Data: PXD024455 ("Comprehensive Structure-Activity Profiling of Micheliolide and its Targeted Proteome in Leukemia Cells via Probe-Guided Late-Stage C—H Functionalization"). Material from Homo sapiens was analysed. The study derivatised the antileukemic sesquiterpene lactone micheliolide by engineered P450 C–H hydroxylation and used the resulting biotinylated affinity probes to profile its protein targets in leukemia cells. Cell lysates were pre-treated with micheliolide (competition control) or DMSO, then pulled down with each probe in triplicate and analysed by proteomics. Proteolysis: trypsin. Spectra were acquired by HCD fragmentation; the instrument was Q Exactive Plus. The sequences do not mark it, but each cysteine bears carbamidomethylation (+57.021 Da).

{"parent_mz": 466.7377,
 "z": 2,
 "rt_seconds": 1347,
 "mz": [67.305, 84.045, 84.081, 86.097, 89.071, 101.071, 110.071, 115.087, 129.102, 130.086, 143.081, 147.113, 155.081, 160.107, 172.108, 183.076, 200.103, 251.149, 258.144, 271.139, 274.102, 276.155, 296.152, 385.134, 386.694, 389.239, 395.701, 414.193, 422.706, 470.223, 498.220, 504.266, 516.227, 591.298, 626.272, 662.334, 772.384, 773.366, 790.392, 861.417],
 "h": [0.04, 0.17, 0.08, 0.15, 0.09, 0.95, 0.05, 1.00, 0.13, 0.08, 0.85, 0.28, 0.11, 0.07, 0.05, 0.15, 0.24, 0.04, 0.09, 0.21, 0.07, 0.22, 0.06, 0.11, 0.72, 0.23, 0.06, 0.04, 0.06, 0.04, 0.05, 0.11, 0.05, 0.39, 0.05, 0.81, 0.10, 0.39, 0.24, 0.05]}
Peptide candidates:
1. AAQASDLEK, 99%
Mods: none
Formula: C38H65N11O16
Monoisotopic mass: 931.4611 Da
Precursor error: -0.2 ppm
Source protein: Transaldolase (TALDO1, P37837)
Neutral mass: 931.461 Da
Peaks accounted for: {"E-H2O immonium": 84.045, "K-NH3 immonium": 84.081, "L/I immonium": 86.097, "Q immonium": 101.071, "a2": 115.087, "y1-H2O": 129.102, "y1-NH3": 130.086, "b2": 143.081, "y1": 147.113, "int AQ-CO": 172.108, "int AQ": 200.103, "y2-H2O": 258.144, "b3": 271.139, "int ASD": 274.102, "y2": 276.155, "y5++": 296.152, "y7-H2O++": 386.694, "y3": 389.239, "y7++": 395.701, "y8-NH3++": 422.706, "y4": 504.266, "y5": 591.298, "y6": 662.334, "y7-H2O": 772.384, "y7-NH3": 773.366, "y7": 790.392}